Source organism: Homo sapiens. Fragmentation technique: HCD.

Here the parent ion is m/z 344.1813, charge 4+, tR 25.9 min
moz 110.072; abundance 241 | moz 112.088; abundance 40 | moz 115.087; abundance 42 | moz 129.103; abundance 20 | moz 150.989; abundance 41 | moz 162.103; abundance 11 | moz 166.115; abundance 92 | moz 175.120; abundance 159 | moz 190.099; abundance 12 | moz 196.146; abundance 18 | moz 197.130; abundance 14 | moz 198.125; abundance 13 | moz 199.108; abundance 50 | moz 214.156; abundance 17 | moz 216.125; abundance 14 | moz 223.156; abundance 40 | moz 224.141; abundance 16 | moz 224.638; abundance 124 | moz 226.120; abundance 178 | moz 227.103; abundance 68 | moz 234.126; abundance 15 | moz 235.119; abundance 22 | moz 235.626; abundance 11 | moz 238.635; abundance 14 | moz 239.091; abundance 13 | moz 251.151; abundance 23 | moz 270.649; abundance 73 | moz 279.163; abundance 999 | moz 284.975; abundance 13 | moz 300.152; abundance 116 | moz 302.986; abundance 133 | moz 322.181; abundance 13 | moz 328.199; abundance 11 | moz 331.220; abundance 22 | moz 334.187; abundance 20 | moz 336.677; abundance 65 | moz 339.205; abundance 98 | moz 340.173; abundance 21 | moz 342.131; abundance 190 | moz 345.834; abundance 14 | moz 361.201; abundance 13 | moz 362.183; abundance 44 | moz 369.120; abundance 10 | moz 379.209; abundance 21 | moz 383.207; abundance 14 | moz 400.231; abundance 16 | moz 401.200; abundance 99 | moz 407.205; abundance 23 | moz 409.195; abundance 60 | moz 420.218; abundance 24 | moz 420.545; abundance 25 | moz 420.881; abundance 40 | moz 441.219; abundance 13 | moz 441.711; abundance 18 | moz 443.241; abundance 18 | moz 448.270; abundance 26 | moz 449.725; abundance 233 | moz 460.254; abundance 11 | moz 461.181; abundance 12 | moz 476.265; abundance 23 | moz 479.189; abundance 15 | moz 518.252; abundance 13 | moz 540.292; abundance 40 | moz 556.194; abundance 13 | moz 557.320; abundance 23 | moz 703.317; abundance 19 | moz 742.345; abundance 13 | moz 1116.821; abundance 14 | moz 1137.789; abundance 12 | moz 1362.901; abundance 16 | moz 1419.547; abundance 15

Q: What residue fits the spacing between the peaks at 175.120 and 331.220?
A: The separation is 156.100, consistent with arginine (R) at residue mass 156.101.

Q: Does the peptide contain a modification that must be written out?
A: No modifications to list.

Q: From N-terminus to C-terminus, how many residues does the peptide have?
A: 11 residues.

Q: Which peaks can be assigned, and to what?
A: y1 = 175.120, y2 = 331.220, y2++ = 166.115, y4 = 557.320, y4++ = 279.163, y5++ = 336.677, y6++ = 401.200, y7++ = 449.725, y7+++ = 300.152, y8++ = 518.252, y8+++ = 345.834, b2 = 226.120, b3 = 339.205, b4 = 476.265, b4++ = 238.635, b7++ = 409.195, y3-NH3 = 443.241, y4-NH3 = 540.292, y4-NH3++ = 270.649, y7-NH3++ = 441.219, b3-NH3 = 322.181, a2 = 198.125, a4 = 448.270, PE-CO internal = 199.108, LH-CO internal = 223.156, PE internal = 227.103, HP internal = 235.119, LH internal = 251.151, PED internal = 342.131, QLH internal = 379.209, PER internal = 383.207, HPED internal = 479.189, imm(H) = 110.072, imm(R-NH3) = 112.088

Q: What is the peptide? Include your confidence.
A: PQLHPEDPERR
Match probability: 0.99